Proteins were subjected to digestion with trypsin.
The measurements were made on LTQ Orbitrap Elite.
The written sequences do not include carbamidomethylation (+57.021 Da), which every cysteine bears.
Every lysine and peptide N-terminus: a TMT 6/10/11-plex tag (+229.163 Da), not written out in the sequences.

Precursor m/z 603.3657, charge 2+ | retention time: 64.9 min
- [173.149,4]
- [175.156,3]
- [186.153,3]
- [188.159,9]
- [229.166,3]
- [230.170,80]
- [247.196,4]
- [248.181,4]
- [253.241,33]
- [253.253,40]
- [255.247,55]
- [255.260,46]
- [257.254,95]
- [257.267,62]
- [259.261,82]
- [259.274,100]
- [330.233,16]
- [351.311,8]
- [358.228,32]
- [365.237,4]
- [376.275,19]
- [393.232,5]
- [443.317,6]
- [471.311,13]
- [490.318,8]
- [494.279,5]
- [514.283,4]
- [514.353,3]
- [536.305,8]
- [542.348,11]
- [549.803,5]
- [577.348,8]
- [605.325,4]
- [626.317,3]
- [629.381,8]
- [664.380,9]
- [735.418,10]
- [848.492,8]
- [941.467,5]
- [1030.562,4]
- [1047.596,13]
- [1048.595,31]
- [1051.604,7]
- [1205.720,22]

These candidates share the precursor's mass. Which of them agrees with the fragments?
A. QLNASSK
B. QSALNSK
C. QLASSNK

Choose C, QLASSNK.

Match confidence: 0.99
Labelled peaks:
230.170: tag ion
330.233: a1
358.228: b1
376.275: y1
443.317: a2
471.311: b2
490.318: y2
514.353: a3
542.348: b3
577.348: y3
629.381: b4
664.380: y4
735.418: y5
1205.720: precursor